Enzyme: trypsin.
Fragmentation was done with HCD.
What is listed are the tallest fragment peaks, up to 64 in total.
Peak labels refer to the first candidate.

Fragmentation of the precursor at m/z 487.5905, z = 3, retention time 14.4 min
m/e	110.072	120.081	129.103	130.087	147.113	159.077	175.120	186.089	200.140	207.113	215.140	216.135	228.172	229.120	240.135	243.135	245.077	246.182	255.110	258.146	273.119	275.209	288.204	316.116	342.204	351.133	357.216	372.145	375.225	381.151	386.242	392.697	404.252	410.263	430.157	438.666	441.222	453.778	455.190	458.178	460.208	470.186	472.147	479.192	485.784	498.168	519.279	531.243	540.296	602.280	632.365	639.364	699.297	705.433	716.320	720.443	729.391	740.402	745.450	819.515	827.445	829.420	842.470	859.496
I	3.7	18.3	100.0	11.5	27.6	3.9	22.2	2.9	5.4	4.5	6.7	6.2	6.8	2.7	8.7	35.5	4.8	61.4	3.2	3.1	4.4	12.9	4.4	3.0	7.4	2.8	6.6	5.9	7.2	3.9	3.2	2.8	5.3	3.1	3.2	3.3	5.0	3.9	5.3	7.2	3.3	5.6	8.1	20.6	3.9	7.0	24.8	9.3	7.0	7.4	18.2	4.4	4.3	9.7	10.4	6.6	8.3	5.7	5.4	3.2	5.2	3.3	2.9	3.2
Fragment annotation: [(129.103, "y1-H2O"), (130.087, "y1-NH3"), (147.113, "y1"), (216.135, "b2"), (275.209, "y2"), (316.116, "EDA internal"), (342.204, "LID internal"), (386.242, "y3-H2O"), (404.252, "y3"), (460.208, "b4"), (519.279, "y4"), (531.243, "b5"), (602.280, "b6"), (632.365, "y5"), (699.297, "b7-NH3"), (716.320, "b7"), (745.450, "y6"), (842.470, "y7-NH3"), (859.496, "y7")]
Ranking: {"SKEDAANLIDEKK": 0.99}
Chemical formula: C61H105N17O24
Precursor error: -1.5 ppm
Backbone bonds with an ion: 10 of 12
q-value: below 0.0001
Precursor neutral mass: 1459.750 Da
Residues the ladder does not order: S1-K2, E3-D4